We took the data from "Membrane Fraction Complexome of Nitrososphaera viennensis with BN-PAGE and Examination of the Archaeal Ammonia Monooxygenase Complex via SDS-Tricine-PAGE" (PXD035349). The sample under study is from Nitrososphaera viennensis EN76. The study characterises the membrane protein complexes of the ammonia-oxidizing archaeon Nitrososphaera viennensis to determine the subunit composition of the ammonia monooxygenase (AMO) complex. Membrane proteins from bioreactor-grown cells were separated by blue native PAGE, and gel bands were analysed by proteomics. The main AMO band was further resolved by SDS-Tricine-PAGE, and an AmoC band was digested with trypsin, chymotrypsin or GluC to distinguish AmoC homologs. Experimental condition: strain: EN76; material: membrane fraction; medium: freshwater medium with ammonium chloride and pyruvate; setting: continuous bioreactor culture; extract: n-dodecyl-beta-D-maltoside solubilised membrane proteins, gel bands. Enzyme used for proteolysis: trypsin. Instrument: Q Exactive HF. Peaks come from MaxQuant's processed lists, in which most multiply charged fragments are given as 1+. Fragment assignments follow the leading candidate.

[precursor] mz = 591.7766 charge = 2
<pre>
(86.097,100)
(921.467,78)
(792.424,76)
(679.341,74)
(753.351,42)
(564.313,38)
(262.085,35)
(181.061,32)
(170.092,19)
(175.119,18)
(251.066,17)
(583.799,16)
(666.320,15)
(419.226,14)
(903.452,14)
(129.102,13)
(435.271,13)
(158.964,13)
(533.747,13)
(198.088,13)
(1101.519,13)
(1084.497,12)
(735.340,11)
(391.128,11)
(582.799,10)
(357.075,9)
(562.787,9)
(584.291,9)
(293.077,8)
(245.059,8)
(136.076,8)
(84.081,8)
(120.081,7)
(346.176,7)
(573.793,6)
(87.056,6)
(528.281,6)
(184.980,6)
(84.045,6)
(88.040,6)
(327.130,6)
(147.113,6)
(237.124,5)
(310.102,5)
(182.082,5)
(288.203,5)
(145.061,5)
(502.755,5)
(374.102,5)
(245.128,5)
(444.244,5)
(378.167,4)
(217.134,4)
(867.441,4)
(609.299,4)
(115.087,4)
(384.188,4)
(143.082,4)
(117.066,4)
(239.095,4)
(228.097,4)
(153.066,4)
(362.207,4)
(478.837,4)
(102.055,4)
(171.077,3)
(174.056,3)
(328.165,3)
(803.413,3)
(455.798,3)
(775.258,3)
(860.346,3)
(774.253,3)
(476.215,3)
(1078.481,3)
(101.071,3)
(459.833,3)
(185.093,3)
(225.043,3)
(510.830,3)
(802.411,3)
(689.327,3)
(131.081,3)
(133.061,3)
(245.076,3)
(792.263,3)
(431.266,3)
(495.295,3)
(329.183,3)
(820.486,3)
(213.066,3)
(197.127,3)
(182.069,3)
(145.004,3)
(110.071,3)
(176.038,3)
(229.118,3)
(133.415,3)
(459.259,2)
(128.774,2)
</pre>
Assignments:
84.05,imm. E-H2O
86.10,imm. L/I
87.06,a_1
88.04,imm. D
102.06,imm. E
120.08,imm. F
175.12,y_1
198.09,b_2-CH4SO
229.12,internal ID
245.06,b_2-NH3
245.08,internal DE
262.09,b_2
288.20,y_2
327.13,b_3-CH4SO
374.10,b_3-NH3
391.13,b_3
435.27,y_3
564.31,y_4
679.34,y_5
792.42,y_6
903.45,y_7-H2O
921.47,y_7
Sequence: NM[+15.9949]EIDEFLR
Match probability: 0.99
Other candidates: none
Molecular formula: C50H79N13O18S
Monoisotopic mass: 1181.5387 Da
From protein: Small ribosomal subunit protein uS3 (rps3p, A0A060HGH8)
Location: 14-22
Neutral mass: 1181.539 Da
Residues whose order the peaks leave open: N1-M2